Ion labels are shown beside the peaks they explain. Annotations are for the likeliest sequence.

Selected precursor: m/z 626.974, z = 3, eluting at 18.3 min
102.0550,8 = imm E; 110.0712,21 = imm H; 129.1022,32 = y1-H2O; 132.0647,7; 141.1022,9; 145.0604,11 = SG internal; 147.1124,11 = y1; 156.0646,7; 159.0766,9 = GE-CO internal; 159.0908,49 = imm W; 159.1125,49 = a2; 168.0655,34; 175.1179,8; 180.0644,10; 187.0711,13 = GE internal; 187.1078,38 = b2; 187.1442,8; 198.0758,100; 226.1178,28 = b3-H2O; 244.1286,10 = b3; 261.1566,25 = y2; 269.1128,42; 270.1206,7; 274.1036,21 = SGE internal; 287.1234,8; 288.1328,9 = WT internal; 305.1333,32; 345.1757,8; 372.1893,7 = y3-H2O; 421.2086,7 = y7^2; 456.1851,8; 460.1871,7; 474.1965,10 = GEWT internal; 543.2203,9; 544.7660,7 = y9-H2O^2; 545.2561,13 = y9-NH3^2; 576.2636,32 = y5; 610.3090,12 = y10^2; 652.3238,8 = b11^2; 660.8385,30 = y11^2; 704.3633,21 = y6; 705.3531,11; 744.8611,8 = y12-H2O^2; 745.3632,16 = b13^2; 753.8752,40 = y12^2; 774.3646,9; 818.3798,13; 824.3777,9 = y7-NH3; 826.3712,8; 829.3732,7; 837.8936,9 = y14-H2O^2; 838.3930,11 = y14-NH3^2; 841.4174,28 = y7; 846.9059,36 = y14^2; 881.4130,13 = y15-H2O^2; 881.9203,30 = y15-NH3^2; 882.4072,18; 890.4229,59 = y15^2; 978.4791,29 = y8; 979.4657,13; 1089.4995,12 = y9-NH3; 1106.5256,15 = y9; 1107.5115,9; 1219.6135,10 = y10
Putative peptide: VSGEWTIQHHKGEENK (confident)
Formula: C81H123N25O27
Theoretical neutral mass: 1877.9020 Da
Share of listed intensity explained: 67%
Cleavages seen: 14 of 15
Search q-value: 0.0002
Stretches of unproven order: G12-E13

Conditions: Proteolysis: trypsin. Analysis was carried out on Q Exactive HF.